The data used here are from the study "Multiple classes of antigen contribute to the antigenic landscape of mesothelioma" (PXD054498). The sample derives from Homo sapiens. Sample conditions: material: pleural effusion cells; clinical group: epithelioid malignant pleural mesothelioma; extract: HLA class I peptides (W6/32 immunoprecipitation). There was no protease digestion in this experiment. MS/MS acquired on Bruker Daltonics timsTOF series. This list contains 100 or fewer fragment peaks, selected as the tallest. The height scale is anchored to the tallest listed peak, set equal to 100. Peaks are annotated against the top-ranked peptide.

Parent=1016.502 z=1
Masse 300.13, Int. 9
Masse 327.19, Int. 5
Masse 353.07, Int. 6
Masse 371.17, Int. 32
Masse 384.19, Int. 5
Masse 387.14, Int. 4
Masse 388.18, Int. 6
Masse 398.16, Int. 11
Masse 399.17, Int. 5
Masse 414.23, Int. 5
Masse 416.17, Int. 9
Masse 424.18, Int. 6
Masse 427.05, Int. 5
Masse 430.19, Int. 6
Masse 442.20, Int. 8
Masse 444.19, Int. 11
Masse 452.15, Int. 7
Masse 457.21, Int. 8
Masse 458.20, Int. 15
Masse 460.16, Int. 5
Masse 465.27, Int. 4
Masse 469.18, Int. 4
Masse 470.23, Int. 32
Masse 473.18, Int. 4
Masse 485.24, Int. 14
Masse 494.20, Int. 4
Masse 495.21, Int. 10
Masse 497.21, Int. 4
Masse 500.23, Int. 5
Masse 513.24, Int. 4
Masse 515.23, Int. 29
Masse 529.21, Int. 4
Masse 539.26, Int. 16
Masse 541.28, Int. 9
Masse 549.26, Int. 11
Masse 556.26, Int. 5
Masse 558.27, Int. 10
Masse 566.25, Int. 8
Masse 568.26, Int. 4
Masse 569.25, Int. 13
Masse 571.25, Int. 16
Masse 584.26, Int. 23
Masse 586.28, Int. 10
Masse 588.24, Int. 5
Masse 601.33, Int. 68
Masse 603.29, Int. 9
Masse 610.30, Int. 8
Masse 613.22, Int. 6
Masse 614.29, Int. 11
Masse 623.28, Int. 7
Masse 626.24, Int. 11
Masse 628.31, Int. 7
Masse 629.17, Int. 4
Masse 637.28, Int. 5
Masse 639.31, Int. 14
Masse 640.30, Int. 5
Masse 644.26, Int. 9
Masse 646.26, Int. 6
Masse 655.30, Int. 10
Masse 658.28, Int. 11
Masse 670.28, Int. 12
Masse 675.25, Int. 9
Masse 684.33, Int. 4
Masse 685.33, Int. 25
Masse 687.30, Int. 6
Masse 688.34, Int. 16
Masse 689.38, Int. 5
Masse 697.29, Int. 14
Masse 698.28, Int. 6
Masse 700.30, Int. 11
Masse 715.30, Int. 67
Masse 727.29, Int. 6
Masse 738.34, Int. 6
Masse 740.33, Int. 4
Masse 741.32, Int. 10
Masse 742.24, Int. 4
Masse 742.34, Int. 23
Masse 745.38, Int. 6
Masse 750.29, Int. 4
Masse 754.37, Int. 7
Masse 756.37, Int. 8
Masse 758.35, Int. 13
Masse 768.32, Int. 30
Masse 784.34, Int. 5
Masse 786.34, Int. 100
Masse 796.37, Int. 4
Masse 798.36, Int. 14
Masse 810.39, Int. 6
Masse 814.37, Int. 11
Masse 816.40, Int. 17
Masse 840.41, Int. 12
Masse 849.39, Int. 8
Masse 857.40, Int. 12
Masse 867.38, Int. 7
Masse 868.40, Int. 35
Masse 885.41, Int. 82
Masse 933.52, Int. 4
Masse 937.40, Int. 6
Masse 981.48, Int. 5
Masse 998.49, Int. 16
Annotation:
300.13	PAM internal
371.17	PAMA internal
388.18	a5
398.16	b5-H2O
416.17	b5
495.21	b6-H2O
556.26	a7
566.25	b7-H2O
584.26	b7
601.33	y6
687.30	a8
697.29	b8-H2O
698.28	b8-H2O M+1
715.30	b8
745.38	y8
758.35	a9
768.32	b9-H2O
786.34	b9
857.40	a10
885.41	b10
998.49	p-H2O
Candidate sequences:
* AEAGSPAMAVL (near certain)
Intensity explained: 43% | Backbone bonds with an ion: 6 of 10 | Protein: Dual specificity protein phosphatase 1 (DUSP1, P28562) | Taxon: Homo sapiens